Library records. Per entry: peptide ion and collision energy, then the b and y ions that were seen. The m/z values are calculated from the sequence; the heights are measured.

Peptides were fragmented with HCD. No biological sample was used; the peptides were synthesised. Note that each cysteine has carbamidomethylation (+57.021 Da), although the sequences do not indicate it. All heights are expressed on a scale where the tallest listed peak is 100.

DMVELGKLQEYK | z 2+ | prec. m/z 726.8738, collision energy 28
147.113 18 y1
247.075 100 b2
310.176 48 y2
346.143 46 b3
439.219 9 y3
475.186 45 b4
489.785 10 y8++
554.306 22 y9++
567.277 12 y4
572.289 1 b10++
588.270 10 b5
603.840 48 y10++
645.291 5 b6
669.360 23 y11++
680.361 18 y5
773.386 2 b7
808.456 9 y6
865.478 60 y7
886.470 5 b8
978.562 31 y8
1014.529 4 b9
1107.604 34 y9
1143.571 12 b10
1206.673 10 y10
1306.635 3 b11

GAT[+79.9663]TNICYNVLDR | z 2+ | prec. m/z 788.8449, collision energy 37
129.066 5 b2
175.119 39 y1
290.146 12 y2
310.080 6 b3
403.230 15 y3
502.298 11 y4
616.341 23 y5
779.405 40 y6
939.435 100 y7
1052.519 54 y8
1166.562 45 y9
1267.610 12 y10

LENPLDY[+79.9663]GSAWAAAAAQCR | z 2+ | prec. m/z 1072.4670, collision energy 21
175.119 5 y1
335.150 5 y2
357.177 6 b3
463.208 17 y3
534.245 33 y4
605.282 26 y5
676.320 30 y6
682.341 9 b6
747.357 35 y7
818.394 36 y8
894.382 100 y16++
925.370 14 b7
951.404 46 y17++
1004.473 39 y9
1069.424 8 b9
1075.510 19 y10
1140.461 20 b10
1219.564 25 y12
1326.540 18 b11
1397.577 16 b12
1462.593 8 y13
1468.614 17 b13
1539.652 16 b14
1610.689 8 b15

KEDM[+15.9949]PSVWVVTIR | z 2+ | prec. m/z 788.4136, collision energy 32
175.119 15 y1
258.145 6 b2
288.203 3 y2
373.172 17 b3
389.251 10 y3
488.319 13 y4
520.207 8 b4
528.814 4 y9++
587.388 11 y5
644.816 1 b11++
704.292 1 b6
773.467 29 y6
803.360 4 b7
872.535 10 y7
959.567 12 y8
989.440 2 b8
1056.620 100 y9
1088.508 3 b9
1187.577 2 b10
1203.655 10 y10
1318.682 11 y11
1447.725 8 y12

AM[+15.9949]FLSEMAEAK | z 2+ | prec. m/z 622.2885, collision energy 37
147.113 30 y1
218.150 46 y2
219.080 100 b2
347.193 19 y3
366.148 40 b3
418.230 28 y4
549.270 27 y5
678.313 13 y6
765.345 75 y7
878.429 34 y8
1025.497 47 y9